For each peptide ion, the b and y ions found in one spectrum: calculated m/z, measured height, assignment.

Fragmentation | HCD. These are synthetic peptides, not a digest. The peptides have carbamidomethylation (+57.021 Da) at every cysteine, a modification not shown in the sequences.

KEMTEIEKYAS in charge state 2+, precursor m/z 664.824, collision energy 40
```
(106.050,210) y(1)
(177.087,357) y(2)
(258.145,1000) b(2)
(389.185,426) b(3)
(468.245,429) y(4)
(490.233,131) b(4)
(576.784,61) b(9)++
(597.288,169) y(5)
(612.302,29) b(10)++
(619.276,567) b(5)
(710.372,34) y(6)
(732.360,522) b(6)
(839.415,30) y(7)
(861.402,431) b(7)
(989.497,174) b(8)
(1071.503,28) y(9)
```

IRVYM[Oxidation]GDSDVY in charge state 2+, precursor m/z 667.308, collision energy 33
```
(182.081,356) y(1)
(270.192,61) b(2)
(281.150,74) y(2)
(340.183,41) b(5)++
(368.694,12) b(6)++
(369.261,37) b(3)
(426.208,88) b(7)++
(469.724,47) b(8)++
(527.237,49) b(9)++
(532.324,115) b(4)
(679.360,172) b(5)
(736.381,59) b(6)
(851.408,146) b(7)
(938.440,54) b(8)
(1053.467,1000) b(9)
(1152.535,95) b(10)
```

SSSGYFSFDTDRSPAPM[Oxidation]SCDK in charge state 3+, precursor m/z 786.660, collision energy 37
```
(147.113,701) y(1)
(175.071,795) b(2)
(262.140,589) y(2)
(319.125,192) b(4)
(377.149,193) y(6)++
(422.170,690) y(3)
(482.188,90) b(5)
(509.202,1000) y(4)
(582.760,203) y(10)++
(656.238,108) y(5)
(690.798,263) y(12)++
(748.311,280) y(13)++
(753.291,686) y(6)
(821.845,190) y(14)++
(865.361,336) y(15)++
(921.380,209) y(8)
(938.896,236) y(16)++
(1008.412,141) y(9)
(1020.427,77) y(17)++
```

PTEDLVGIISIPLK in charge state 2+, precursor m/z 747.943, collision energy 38
```
(147.113,191) y(1)
(199.108,190) b(2)
(260.197,127) y(2)
(328.150,87) b(3)
(357.250,1000) y(3)
(443.177,513) b(4)
(470.334,58) y(4)
(556.261,163) b(5)
(557.366,81) y(5)
(655.330,59) b(6)
(670.450,77) y(6)
(712.351,82) b(7)
(783.534,17) y(7)
(825.435,45) b(8)
(840.555,155) y(8)
(938.519,11) b(9)
(939.624,57) y(9)
(1052.708,17) y(10)
(1167.735,23) y(11)
(1296.777,23) y(12)
(1397.825,25) y(13)
```

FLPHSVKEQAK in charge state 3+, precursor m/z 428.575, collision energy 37
```
(147.113,520) y(1)
(218.150,251) y(2)
(261.160,147) b(2)
(346.208,132) y(3)
(395.227,77) y(7)++
(463.756,979) y(8)++
(475.251,292) y(4)
(512.283,302) y(9)++
(603.346,294) y(5)
(702.414,212) y(6)
(789.446,1000) y(7)
(926.505,134) y(8)
```

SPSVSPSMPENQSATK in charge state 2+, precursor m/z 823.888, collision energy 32
```
(147.113,43) y(1)
(185.092,336) b(2)
(248.160,57) y(2)
(272.124,301) b(3)
(371.193,145) b(4)
(406.230,75) y(4)
(437.717,22) y(8)++
(458.225,193) b(5)
(503.237,22) y(9)++
(534.288,24) y(5)
(595.280,106) y(11)++
(638.796,20) y(12)++
(648.331,104) y(6)
(773.350,17) b(8)
(777.374,17) y(7)
(780.372,20) y(15)++
(874.427,797) y(8)
(999.445,17) b(10)
(1005.467,152) y(9)
(1092.499,155) y(10)
(1189.552,1000) y(11)
(1276.584,613) y(12)
(1375.652,75) y(13)
(1462.684,95) y(14)
```

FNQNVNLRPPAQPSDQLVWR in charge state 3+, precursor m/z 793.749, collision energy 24
```
(175.119,14) y(1)
(262.119,161) b(2)
(361.198,21) y(2)
(390.177,94) b(3)
(460.267,11) y(3)
(493.762,23) b(8)++
(500.764,197) y(8)++
(504.220,71) b(4)
(542.288,7) b(9)++
(564.793,12) y(9)++
(573.351,12) y(4)
(603.289,126) b(5)
(626.333,28) b(11)++
(690.363,95) b(12)++
(697.365,296) y(12)++
(717.331,23) b(6)
(775.415,395) y(13)++
(782.405,87) b(14)++
(816.436,14) y(6)
(830.416,33) b(7)
(831.957,191) y(14)++
(839.918,7) b(15)++
(888.979,1000) y(15)++
(903.468,21) y(7)
(938.513,333) y(16)++
(986.517,105) b(8)
(995.534,512) y(17)++
(1000.521,275) y(8)
(1059.564,246) y(18)++
(1116.585,10) y(19)++
(1128.580,13) y(9)
(1199.617,8) y(10)
(1251.659,12) b(11)
(1296.670,15) y(11)
(1379.718,34) b(12)
(1393.722,36) y(12)
```

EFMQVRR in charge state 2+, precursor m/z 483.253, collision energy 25
```
(175.119,593) y(1)
(277.118,167) b(2)
(331.220,24) y(2)
(345.197,151) y(5)++
(418.732,1000) y(6)++
(430.288,63) y(3)
(558.347,65) y(4)
(689.388,113) y(5)
(791.387,402) b(6)
```

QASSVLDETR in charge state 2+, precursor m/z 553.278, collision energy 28
```
(175.119,111) y(1)
(200.103,222) b(2)
(276.167,163) y(2)
(287.135,176) b(3)
(405.209,139) y(3)
(453.730,56) y(8)++
(473.235,47) b(5)
(489.249,34) y(9)++
(520.236,466) y(4)
(633.320,1000) y(5)
(701.346,43) b(7)
(732.389,272) y(6)
(819.421,198) y(7)
(906.453,573) y(8)
(977.490,77) y(9)
```

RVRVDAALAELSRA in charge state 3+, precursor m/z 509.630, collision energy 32
```
(206.643,23) b(3)++
(246.156,12) y(2)
(256.177,10) b(2)
(313.690,1000) b(5)++
(323.680,7) y(6)++
(333.188,36) y(3)
(349.209,60) b(6)++
(380.222,7) y(7)++
(384.727,76) b(7)++
(441.269,101) b(8)++
(446.272,146) y(4)
(476.788,92) b(9)++
(541.309,272) b(10)++
(558.306,5) y(11)++
(575.315,133) y(5)
(597.851,77) b(11)++
(626.373,6) b(5)
(636.357,5) y(12)++
(641.367,35) b(12)++
(646.352,176) y(6)
(685.891,14) y(13)++
(697.410,6) b(6)
(759.436,56) y(7)
(768.448,4) b(7)
(830.473,64) y(8)
(901.510,198) y(9)
(1016.537,7) y(10)
(1115.605,8) y(11)
```